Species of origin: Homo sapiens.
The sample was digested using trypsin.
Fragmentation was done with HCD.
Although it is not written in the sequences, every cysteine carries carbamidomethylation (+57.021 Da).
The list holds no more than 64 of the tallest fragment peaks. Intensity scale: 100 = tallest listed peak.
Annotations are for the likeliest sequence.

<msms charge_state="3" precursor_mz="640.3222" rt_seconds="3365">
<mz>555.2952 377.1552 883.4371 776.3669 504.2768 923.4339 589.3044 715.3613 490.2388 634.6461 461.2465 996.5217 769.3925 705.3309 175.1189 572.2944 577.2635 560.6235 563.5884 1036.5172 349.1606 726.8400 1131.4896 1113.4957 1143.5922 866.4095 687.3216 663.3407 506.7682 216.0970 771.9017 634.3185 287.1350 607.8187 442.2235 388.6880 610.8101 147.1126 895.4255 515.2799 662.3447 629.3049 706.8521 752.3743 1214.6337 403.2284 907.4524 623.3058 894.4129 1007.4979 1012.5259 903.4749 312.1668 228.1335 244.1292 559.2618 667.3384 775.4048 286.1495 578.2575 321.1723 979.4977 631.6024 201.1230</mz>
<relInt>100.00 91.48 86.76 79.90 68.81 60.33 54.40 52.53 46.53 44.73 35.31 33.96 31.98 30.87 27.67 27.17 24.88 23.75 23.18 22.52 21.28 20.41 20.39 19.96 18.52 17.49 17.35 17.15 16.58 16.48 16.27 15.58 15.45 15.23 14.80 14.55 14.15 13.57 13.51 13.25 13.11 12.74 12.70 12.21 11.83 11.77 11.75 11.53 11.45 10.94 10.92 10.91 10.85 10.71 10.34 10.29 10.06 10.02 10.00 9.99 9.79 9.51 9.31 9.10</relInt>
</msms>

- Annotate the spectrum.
  175.1189	y1
403.2284	y3
504.2768	y4
321.1723	y5++
769.3925	y6
883.4371	y7
442.2235	y7++
996.5217	y8
1143.5922	y9
572.2944	y9++
1214.6337	y10
607.8187	y10++
715.3613	y12++
771.9017	y13++
560.6235	y14+++
377.1552	b3
490.2388	b4
577.2635	b5
705.3309	b6
776.3669	b7
388.6880	b7++
923.4339	b8
1036.5172	b9
286.1495	y2-H2O
287.1350	y2-NH3
244.1292	y4-NH3++
312.1668	y5-H2O++
752.3743	y6-NH3
866.4095	y7-NH3
979.4977	y8-NH3
663.3407	y11-NH3++
706.8521	y12-NH3++
559.2618	b5-H2O
687.3216	b6-H2O
349.1606	a3
634.3185	prec-H2O+++
634.6461	prec-NH3+++
201.1230	int(LS)
216.0970	int(SQ)
228.1335	int(IN)

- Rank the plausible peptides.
  (-17.03)-QQHLSQAFINQHTVER (prob. 99%)